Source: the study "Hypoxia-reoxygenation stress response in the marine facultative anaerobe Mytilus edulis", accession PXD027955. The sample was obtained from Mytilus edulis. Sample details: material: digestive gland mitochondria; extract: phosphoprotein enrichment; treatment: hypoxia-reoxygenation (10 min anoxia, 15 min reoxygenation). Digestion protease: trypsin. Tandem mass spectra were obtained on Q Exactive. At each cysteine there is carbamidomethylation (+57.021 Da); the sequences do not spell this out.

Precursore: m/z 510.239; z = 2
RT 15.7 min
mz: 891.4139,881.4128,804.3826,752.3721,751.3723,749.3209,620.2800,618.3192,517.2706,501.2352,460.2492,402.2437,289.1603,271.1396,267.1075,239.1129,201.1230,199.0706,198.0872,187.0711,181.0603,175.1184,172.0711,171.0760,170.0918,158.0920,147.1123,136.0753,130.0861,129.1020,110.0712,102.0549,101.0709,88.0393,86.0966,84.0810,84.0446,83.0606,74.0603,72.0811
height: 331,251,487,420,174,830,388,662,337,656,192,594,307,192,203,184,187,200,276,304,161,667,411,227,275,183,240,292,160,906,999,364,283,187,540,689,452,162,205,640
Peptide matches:
1. QSGETDINR	near certain, 99%
Modified residues: none
Formula: C39H66N14O18
Calculated mass: 1018.4680 Da
Explained intensity: 44%
Cleavages seen: 7 of 8
Observed mass: 1018.463 Da
Order taken from the database: G3-E4
Interpreted peaks: immonium T at 74.0603, immonium E-H2O at 84.0446, immonium L/I at 86.0966, immonium D at 88.0393, a1 at 101.0709, immonium E at 102.0549, y1-NH3 at 158.0920, y1 at 175.1184, b2-H2O at 198.0872, b2-NH3 at 199.0706, y2 at 289.1603, y3 at 402.2437, parent-H2O++ at 501.2352, y4 at 517.2706, y5 at 618.3192, y7 at 804.3826, y8 at 891.4139